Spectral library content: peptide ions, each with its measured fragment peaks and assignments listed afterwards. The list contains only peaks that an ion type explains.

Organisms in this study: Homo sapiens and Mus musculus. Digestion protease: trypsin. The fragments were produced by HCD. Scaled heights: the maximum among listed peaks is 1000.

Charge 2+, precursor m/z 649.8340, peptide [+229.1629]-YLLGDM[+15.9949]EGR
112.087=17 imm R-NH3;136.076=13 imm Y;158.092=55 y1-NH3+;
175.118=91 y1+;215.113=53 y2-NH3+;230.170=287 whole tag;
232.140=188 y2+;343.172=31 y3-H2O+;361.182=32 y3+;
365.238=107 a1+;393.232=175 b1+;444.219=238 y4-CH4SO+;
478.321=33 a2+;506.315=138 b2+;508.217=26 y4+;
591.404=21 a3+;616.267=43 y6-CH4SO+;617.833=1000 prec-CH4SO++;
619.400=93 b3+;676.422=39 b4+;680.262=10 y6+;
729.349=51 y7-CH4SO+;763.450=52 a5+;791.446=255 b5+;
842.433=73 y8-CH4SO+;874.482=31 b6-CH4SO+;906.433=11 y8+;
1003.521=52 b7-CH4SO+
Match confidence: confident, 99%

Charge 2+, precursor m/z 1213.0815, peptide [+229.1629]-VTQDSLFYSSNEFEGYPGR
175.119=115 y1+;230.170=1000 whole tag;301.243=397 a1+;
312.165=307 y3-NH3+;329.192=255 y3+;329.238=367 b1+;
430.286=191 b2+;549.278=300 y5+;558.340=87 b3+;
673.371=344 b4+;760.398=192 b5+;873.479=171 b6+;
1020.555=123 b7+;1204.572=139 prec-NH3++
Match confidence: confident, 99%